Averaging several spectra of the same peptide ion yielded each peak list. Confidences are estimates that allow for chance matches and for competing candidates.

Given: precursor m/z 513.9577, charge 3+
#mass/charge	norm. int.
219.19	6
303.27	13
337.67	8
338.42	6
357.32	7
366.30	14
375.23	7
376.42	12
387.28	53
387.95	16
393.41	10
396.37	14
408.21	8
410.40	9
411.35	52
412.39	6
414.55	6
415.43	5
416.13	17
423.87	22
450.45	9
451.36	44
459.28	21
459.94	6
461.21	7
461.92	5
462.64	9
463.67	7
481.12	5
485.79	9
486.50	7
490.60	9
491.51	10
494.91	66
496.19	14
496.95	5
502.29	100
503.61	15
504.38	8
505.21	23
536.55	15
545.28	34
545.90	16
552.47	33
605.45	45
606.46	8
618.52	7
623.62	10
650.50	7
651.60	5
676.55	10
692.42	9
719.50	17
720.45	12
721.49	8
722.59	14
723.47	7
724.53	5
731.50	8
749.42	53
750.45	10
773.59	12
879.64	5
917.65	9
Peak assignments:
366.30,b5-H2O++
375.23,b5++
376.42,b1
396.37,y5++
423.87,b6++
450.45,b7-H2O++
451.36,y1
459.28,b7++ or y7-H2O++
485.79,b8-H2O++
491.51,b2
494.91,b8++
536.55,b9-H2O++
545.28,b9++
552.47,y2
605.45,b3
623.62,y3
676.55,y4-H2O
692.42,b4
731.50,b5-H2O
749.42,b5
750.45,b5 M+1
917.65,b7
Putative IDs:
#1 [+304.2054]-ADNSGPAATK[+304.2054] [very high, 99%]
Modifications: an iTRAQ 8-plex tag on the N-terminus and an iTRAQ 8-plex tag on K10 | Intensity explained: 45% | Protein: Small ribosomal subunit protein RACK1z (RACK1A, O24456) | Order taken from the database: none

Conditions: The sample material stems from Arabidopsis thaliana. Fragmentation was carried out by CID. Low-resolution MS/MS; allow 0.5 m/z on fragment masses.